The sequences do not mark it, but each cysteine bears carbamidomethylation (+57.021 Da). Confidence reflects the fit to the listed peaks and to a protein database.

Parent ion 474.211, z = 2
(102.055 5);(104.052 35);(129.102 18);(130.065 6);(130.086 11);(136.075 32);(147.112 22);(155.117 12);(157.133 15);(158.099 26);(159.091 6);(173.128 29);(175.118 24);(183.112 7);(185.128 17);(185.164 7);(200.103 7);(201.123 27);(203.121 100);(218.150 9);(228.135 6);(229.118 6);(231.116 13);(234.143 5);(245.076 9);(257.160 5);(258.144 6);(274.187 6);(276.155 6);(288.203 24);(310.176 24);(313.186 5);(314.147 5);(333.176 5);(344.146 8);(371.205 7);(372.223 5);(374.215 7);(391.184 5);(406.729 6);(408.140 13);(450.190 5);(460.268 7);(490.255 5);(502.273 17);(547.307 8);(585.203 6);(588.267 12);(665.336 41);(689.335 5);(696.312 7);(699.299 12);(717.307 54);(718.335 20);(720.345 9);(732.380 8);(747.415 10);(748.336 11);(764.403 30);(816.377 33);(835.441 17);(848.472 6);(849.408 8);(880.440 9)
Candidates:
1) MVEDYYK | secure
PTMs: none; Molecular formula: C43H62N8O14S; Calculated monoisotopic mass: 946.4106 Da; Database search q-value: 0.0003; Source protein: Plexin-B2 (PLXNB2, O15031); Location: 1751-1757; Precursor neutral mass: 946.407 Da; Residues the ladder does not order: D4-Y5
Peak labels: 102.055 (imm E) | 104.052 (imm M) | 129.102 (y1-H2O) | 130.086 (y1-NH3) | 136.075 (imm Y) | 147.112 (y1) | 203.121 (a2) | 231.116 (b2) | 310.176 (y2) | 344.146 (int VED) | 408.140 (int EDY) | 588.267 (y4) | 699.299 (y5-H2O) | 717.307 (y5) | 816.377 (y6)
Likely also present: LAVYQAGAR (2+), giving 175.118 (y1) | 185.128 (b2) | 374.215 (y4) | 502.273 (y5) | 665.336 (y6) | 764.403 (y7) | 835.441 (y8)

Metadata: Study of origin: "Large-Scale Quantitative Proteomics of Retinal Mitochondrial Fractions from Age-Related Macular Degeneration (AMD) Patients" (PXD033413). Sampled organism(s): Homo sapiens. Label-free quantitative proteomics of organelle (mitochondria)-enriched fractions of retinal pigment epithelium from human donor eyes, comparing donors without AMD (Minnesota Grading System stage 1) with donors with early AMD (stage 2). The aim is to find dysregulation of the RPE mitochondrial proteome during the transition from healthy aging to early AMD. Recorded for this sample: material: retinal pigment epithelium, organelle-enriched fraction; clinical group: no AMD (Minnesota Grading System stage 1). Cleavage enzyme: trypsin. The experiment used Orbitrap Fusion Lumos as its mass spectrometer.